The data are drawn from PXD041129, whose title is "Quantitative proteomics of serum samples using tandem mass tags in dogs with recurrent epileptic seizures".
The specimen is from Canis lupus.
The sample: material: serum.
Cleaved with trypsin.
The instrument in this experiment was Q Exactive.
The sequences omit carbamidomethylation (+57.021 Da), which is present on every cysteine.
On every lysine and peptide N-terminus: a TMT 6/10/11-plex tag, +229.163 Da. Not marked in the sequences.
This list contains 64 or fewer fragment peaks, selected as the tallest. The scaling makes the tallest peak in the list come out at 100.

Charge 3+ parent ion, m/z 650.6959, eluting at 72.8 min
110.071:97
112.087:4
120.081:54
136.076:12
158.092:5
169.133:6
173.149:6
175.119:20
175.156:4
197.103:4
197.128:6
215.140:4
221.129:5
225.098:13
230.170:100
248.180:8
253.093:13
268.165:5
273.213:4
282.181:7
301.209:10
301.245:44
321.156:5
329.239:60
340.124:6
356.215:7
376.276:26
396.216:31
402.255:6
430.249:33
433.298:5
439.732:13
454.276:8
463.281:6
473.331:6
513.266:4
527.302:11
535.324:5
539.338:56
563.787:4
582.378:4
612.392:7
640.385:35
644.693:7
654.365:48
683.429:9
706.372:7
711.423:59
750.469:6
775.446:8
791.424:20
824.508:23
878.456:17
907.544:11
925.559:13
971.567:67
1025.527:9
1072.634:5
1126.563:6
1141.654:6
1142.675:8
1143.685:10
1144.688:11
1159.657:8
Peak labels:
376.276	y_1+ +K
539.338	y_2+ +Y
654.365	y_3+ +D
791.424	y_4+ +H
396.216	y_4++
878.456	y_5+ +S
439.732	y_5++
1025.527	y_6+ +F
513.266	y_6++
1126.563	y_7+ +T
563.787	y_7++
301.209	b_1+ +A
430.249	b_2+ +E
527.302	b_3+ +P
640.385	b_4+ +L
711.423	b_5+ +A
824.508	b_6+ +L
925.559	b_7+ +T
1159.657	b_9+ +FS
706.372	b_11++ +HD
907.544	b_7-H2O+
1141.654	b_9-H2O+
273.213	a_1+
402.255	a_2+
612.392	a_4+
683.429	a_5+
644.693	precursor-H2O+++
197.103	internal SH-CO
197.128	internal LT-H2O
215.140	internal LT
225.098	internal SH
253.093	internal HD
282.181	internal PLA
340.124	internal SHD
110.071	imm. H
120.081	imm. F
136.076	imm. Y
230.170	cleaved tag
Sequence: AEPLALTFSHDYK
ID confidence: 99%
Error: -0.3 ppm; Explained intensity: 71%; Bonds covered: 12 of 12; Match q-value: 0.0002; Neutral mass: 1949.066 Da; Stretches of unproven order: none